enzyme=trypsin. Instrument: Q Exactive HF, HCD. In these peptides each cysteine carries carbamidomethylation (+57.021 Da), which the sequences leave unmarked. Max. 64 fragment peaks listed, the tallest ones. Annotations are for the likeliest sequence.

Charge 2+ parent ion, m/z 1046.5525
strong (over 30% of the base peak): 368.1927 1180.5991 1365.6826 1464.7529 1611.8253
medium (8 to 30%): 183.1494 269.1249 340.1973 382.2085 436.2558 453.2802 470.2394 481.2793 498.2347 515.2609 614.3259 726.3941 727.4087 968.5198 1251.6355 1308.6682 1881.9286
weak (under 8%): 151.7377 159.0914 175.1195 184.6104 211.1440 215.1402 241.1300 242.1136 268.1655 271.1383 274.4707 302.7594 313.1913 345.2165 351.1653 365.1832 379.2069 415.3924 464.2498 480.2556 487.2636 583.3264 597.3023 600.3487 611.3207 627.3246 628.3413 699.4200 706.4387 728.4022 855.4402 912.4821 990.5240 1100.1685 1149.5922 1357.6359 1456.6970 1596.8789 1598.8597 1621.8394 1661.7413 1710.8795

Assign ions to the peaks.
m/z 175.1195: y1+
m/z 183.1494: a2+
m/z 211.1440: b2+
m/z 268.1655: b3+
m/z 269.1249: PGN internal
m/z 271.1383: GNV internal
m/z 365.1832: b4-NH3+
m/z 368.1927: PGNV internal
m/z 379.2069: y3+
m/z 382.2085: b4+
m/z 453.2802: a5+
m/z 464.2498: b5-NH3+
m/z 480.2556: y4+
m/z 481.2793: b5+
m/z 515.2609: PGNVF internal
m/z 600.3487: a6+
m/z 611.3207: b6-NH3+
m/z 614.3259: PGNVFV internal
m/z 627.3246: y5+
m/z 628.3413: b6+
m/z 699.4200: a7+
m/z 726.3941: y6+
m/z 727.4087: b7+
m/z 855.4402: y7+
m/z 912.4821: b10+
m/z 968.5198: y8+
m/z 1180.5991: y10+
m/z 1251.6355: y11+
m/z 1308.6682: y12+
m/z 1365.6826: y13+
m/z 1464.7529: y14+
m/z 1611.8253: y15+
m/z 1710.8795: y16+
m/z 1881.9286: y18+

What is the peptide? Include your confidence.
LPGNVFVGGAPDLEVFTGFR
Conf.: high, 99%

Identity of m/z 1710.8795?
m/z 1710.8795 is assigned as y16+, that is, the last 16 residues (VFVGGAPDLEVFTGFR), charge 1+.

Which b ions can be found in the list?
b2, b3, b4, b5, b6, b7 and b10.

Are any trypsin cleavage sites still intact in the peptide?
It has none.

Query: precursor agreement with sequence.
Calculation gives m/z 1046.5467, hence an error of +5.5 ppm.